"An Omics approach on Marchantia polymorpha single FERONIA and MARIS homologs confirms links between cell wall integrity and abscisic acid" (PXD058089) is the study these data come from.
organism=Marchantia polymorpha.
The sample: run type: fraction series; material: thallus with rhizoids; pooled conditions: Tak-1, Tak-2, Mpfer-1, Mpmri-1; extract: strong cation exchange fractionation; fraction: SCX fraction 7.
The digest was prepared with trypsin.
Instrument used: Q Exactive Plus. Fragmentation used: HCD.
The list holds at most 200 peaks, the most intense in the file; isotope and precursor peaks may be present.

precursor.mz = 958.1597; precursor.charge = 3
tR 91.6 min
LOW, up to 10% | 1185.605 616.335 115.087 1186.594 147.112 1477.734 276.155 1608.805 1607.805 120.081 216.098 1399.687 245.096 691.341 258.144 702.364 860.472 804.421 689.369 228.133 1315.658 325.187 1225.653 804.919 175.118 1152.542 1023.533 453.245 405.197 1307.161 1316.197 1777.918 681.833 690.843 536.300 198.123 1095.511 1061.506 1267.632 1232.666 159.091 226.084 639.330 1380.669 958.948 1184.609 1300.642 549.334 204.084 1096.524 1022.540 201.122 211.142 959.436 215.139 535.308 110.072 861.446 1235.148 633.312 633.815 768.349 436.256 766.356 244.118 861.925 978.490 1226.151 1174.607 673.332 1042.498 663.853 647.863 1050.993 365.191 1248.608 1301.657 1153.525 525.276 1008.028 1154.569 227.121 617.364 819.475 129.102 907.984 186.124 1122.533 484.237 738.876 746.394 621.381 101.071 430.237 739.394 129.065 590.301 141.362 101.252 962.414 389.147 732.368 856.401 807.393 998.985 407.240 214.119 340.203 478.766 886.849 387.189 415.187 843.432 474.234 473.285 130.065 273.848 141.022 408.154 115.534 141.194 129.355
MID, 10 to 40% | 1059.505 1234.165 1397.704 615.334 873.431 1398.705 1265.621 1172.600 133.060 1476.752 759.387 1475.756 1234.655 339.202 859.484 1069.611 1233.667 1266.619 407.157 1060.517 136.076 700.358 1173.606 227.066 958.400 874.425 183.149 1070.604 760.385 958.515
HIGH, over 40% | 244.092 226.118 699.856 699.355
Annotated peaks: y1 147.112 | y2 276.155 | y3 405.197 | y5 615.334 | y6 702.364 | y7 759.387 | y8 873.431 | y9 1059.505 | y10 1172.600 | y11 1300.642 | y12 1397.704 | y12++ 699.355 | y14++ 804.421 | y22++ 1233.667 | b2 244.092 | b3 407.157 | b9 1095.511 | b10 1152.542 | b11 1265.621 | b11++ 633.312 | b12++ 681.833 | b13 1475.756 | y1-H2O 129.102 | y2-H2O 258.144 | y2-NH3++ 130.065 | y3-H2O 387.189 | y8-NH3 856.401 | y10-H2O 1154.569 | y12-NH3 1380.669 | y12-NH3++ 690.843 | b2-H2O 226.084 | b2-NH3 227.066 | b3-H2O 389.147 | b11-NH3 1248.608 | b12-NH3++ 673.332 | a2 216.098 | int. LP-CO 183.149 | int. PQ-CO 198.123 | int. LP 211.142 | int. PQ 226.118 | int. QV 228.133 | int. PQV 325.187 | int. LPQ 339.202 | int. VQH 365.191 | int. HVGL 407.240 | int. PLPQ 436.256 | int. PQVQ 453.245 | int. PLPQL 549.334 | int. PQVQH 590.301 | int. PQVQHV 689.369 | immonium Q 101.071 | immonium H 110.072 | immonium Y 136.076 | immonium W 159.091 | int. PQ isotope 227.121 | b2 isotope 245.096 | int. LPQ isotope 340.203 | y5 isotope 616.335 | b11++ isotope 633.815 | y12-NH3++ isotope 691.341 | y12++ isotope 699.856 | y12++ 2nd isotope 700.358 | y7 isotope 760.385 | y14++ isotope 804.919 | y9 isotope 1060.517 | y10 isotope 1173.606 | y10 2nd isotope 1174.607 | y22++ isotope 1234.165 | b11 isotope 1266.619 | b11 2nd isotope 1267.632 | y11 isotope 1301.657 | y12 isotope 1398.705 | b13 isotope 1476.752
Putative IDs:
#1 DQYPQVQHVGLPLPQLWNGSPLEEK: firm
Modified residues: none; Mass error: +0.6 ppm; Bonds covered: 17 of 24